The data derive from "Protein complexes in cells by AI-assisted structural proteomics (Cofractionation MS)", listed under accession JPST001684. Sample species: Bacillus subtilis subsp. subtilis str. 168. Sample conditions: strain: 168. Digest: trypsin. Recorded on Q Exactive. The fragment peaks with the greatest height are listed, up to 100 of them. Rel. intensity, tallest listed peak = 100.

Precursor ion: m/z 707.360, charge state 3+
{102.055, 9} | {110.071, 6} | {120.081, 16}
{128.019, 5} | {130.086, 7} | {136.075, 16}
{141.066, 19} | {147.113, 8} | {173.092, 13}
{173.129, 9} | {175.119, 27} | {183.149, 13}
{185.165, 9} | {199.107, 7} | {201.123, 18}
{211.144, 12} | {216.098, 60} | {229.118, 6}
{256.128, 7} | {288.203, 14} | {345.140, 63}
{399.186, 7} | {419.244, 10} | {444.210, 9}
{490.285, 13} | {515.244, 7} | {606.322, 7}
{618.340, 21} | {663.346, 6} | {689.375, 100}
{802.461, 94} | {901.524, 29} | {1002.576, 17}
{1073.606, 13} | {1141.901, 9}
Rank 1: not identified